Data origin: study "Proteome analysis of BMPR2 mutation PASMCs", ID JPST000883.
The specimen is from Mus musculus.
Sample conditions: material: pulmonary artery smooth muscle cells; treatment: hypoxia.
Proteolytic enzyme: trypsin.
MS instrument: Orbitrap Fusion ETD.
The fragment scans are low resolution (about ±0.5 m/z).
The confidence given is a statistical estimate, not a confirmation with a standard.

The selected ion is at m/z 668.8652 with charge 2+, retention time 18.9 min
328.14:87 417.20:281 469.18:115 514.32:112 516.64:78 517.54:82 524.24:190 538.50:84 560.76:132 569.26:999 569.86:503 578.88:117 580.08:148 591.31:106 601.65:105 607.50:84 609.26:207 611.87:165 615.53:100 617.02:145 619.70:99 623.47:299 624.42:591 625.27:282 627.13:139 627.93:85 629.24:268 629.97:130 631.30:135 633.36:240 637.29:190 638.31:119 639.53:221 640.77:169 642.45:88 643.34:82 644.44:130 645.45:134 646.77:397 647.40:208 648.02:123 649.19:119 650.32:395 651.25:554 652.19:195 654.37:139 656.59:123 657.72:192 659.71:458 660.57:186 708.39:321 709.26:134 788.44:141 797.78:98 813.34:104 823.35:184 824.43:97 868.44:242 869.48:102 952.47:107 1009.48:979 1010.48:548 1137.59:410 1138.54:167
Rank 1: AKKGEDALFTTR (prob. 0.99)
Elemental formula: C58H97N17O19
Share of listed intensity explained: 40%
Bonds covered: 8 of 11
Organism: Mus musculus
Neutral mass: 1335.716 Da
Order not fixed by the main ion series: F9-R12
Ions assigned: 524.24 y4, 637.29 y5, 708.39 y6, 823.35 y7, 952.47 y8, 1009.48 y9, 1137.59 y10, 569.26 y10²⁺, 633.36 y11²⁺, 328.14 b3, 514.32 b5, 629.24 b6, 813.34 b8, 659.71 precursor-H2O²⁺, 709.26 y6+i, 824.43 y7+i, 1010.48 y9+i, 1138.54 y10+i